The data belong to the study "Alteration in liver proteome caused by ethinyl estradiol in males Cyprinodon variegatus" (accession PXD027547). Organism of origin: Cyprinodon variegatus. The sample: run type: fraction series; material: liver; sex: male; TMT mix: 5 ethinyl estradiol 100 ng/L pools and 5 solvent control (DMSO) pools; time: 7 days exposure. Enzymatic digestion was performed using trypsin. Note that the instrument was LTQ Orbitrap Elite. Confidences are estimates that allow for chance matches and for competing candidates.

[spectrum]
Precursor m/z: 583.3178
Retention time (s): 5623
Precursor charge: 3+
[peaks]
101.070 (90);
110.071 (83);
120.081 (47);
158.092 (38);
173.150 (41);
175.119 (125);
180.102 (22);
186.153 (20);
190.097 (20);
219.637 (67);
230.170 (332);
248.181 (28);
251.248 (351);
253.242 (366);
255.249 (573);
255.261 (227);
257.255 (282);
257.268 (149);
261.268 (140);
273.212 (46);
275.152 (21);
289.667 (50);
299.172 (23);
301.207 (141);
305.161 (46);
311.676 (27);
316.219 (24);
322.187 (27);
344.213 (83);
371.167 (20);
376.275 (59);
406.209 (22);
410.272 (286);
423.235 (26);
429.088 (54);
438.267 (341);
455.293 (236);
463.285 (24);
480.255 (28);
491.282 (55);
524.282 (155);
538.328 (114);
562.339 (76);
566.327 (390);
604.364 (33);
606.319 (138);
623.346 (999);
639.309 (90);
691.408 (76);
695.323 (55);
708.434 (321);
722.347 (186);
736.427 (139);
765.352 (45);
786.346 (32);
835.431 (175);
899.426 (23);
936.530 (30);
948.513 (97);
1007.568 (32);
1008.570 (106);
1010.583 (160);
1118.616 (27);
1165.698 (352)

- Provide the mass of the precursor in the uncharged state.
  Take the m/z, subtract 1.00728, multiply what remains by 3, and you get 1746.932 Da.

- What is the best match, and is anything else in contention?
  (tmt)-AHQGLLLM(ox)DTTFR (confidence 0.99)

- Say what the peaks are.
  101.070 = immonium Q, 110.071 = immonium H, 120.081 = immonium F, 158.092 = y1-NH3, 175.119 = y1, 219.637 = b2++, 230.170 = cleaved tag, 273.212 = a1, 275.152 = b3-NH3++, 299.172 = internal QGL, 301.207 = b1, 305.161 = y2-NH3, 322.187 = y2, 406.209 = y3-NH3, 410.272 = a2, 423.235 = y3, 438.267 = b2, 524.282 = y4, 538.328 = a3, 566.327 = b3, 606.319 = b4-NH3, 623.346 = b4, 639.309 = y5, 708.434 = a5, 722.347 = y6-CH4SO, 736.427 = b5, 786.346 = y6, 835.431 = y7-CH4SO, 899.426 = y7, 948.513 = y8-CH4SO, 1118.616 = y10-CH4SO

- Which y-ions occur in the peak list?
  y1, y2, y3, y4, y5, y6 and y7.